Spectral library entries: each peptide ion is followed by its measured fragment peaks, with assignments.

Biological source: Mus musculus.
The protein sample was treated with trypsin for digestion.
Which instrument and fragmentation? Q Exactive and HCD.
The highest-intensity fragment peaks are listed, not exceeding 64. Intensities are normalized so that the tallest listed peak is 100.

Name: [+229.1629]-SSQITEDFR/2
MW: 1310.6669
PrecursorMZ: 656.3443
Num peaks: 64
102.056 5 imm. E
110.072 16
112.087 4 imm. R-NH3
113.071 2
115.087 3
116.071 5
120.081 16 imm. F
136.076 6
157.109 2 y1-H2O
158.093 10 y1-NH3
158.118 5
159.092 7
173.150 3
175.119 28 y1
175.156 2
176.160 4
186.076 2
186.153 3
188.128 3
188.160 5
190.098 10
216.098 2 internal SQ
227.102 2
230.171 44 intact tag
231.098 2 internal TE
235.108 3
241.082 2
248.181 2
262.155 3
263.139 2
273.213 2
287.151 3
288.203 3
289.207 4 a1
305.161 13 y2-NH3
317.203 9 b1
322.188 100 y2
345.197 3
346.124 3 internal TED
359.214 2
376.240 3 a2
376.276 18
404.235 6 b2
421.261 2
428.727 4
437.215 3 y3
447.314 8
477.324 3
490.319 5
504.300 4 a3
514.283 2 b3-H2O
532.294 24 b3
544.330 7
605.346 2
606.364 3
617.382 6 a4
645.378 10 b4
719.388 4
728.415 2 b5-H2O
746.426 4 b5
875.470 4 b6
990.495 20 b7
1153.549 2
1154.549 5
Confidence: 99%

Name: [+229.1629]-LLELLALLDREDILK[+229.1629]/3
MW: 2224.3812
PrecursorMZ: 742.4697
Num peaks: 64
110.072 3
120.081 5
144.606 2
173.149 3
175.119 10
176.160 8
186.153 5
188.160 14
215.139 3 internal LE-CO
229.168 4
230.171 100 intact tag
243.135 3 internal LE
315.260 20 a1
319.211 3
343.254 38 b1
356.218 2 internal LEL
368.263 3
376.276 46 y1
384.152 3
393.234 3
401.179 5 internal DRE
406.280 2
428.343 3 a2
456.340 16 b2
489.361 20 y2
491.445 3
493.300 5 y6-NH3(2+)
501.812 31 y6(2+)
540.345 2
557.386 4 a3
585.381 36 b3
602.444 42 y3
628.346 3
683.346 15
690.445 2 b10(2+)
698.466 41 b4
717.470 9 y4
764.470 3 y11(2+)
776.989 4
801.398 2
811.553 22 b5
812.479 18 b12(2+)
821.011 8 y12(2+)
846.499 12
882.588 28 b6
886.041 4
942.072 9 y14(2+)
942.574 21 y14(2+) iso1
976.000 3
985.587 3 y6-NH3
987.552 3
995.672 10 b7
999.609 4
1026.129 3
1034.136 3
1034.638 17
1035.140 41
1074.602 2
1169.611 3
1371.815 3
1467.832 3
1468.841 3
1911.125 5
1934.341 3
Confidence: 99%

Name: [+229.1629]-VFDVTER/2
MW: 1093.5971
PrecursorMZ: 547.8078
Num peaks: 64
101.071 5
102.056 11 imm. E
110.072 15
112.087 9 imm. R-NH3
112.113 7
115.087 8
116.071 16
120.081 7 imm. F
136.062 5
136.076 14
154.061 5
156.114 6
158.093 20 y1-NH3
172.040 10
175.119 100 y1
176.160 9
183.113 4
186.153 5
188.160 10
189.066 4
201.124 4
203.103 4
230.171 100 intact tag
231.098 7
269.125 4
271.177 8
287.135 6 y2-NH3
288.203 46
294.145 4
301.244 18 a1
304.162 4 y2
315.260 6
329.239 22 b1
339.234 5
343.255 12
345.198 8
359.212 4
367.230 13
376.276 11
380.747 5
388.183 5 y3-NH3
405.211 4 y3
451.267 8
460.252 4
476.308 8 b2
480.314 11
496.273 4
504.279 39 y4
513.299 5
529.320 8
591.335 62 b3
644.346 16
690.403 12 b4
747.425 4
766.372 6 y6
773.443 7 b5-H2O
807.410 15
865.441 4
919.452 5
920.460 5
922.461 5
936.478 8
937.478 15
938.480 16
Confidence: 99%

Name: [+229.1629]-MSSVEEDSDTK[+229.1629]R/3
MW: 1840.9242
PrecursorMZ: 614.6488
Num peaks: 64
102.056 12 imm. E
110.072 8
114.092 6
116.071 9
142.086 11
144.102 16
158.092 7 y1-NH3
158.118 100
160.097 6
170.118 15
172.134 8
175.119 36 y1
184.134 7
186.076 19
188.128 77
188.160 10
190.071 8
200.128 11
202.144 12
206.139 6
218.139 6
230.171 88 intact tag
244.155 11
262.165 6
273.181 11
295.203 7
301.212 6
302.197 7
317.217 43 y3(2+)
319.223 15
321.166 14
331.222 6
333.216 6 a1
345.238 8
347.218 14
361.211 10 b1
373.197 10
375.250 37
376.276 11
377.193 18
418.246 39 y5(2+)
448.244 7 b2
459.314 6
474.241 7
475.759 7 y6(2+)
506.345 10
508.286 6
528.819 10
535.275 16 b3
562.371 12
564.314 8
589.267 8
606.352 5 a4
621.835 6
629.849 6
634.344 10 b4
763.385 12 b5
791.326 7
834.900 6
842.907 10
844.411 14
845.415 14
1007.455 8 b7
1008.462 9 b7 iso1
Confidence: 99%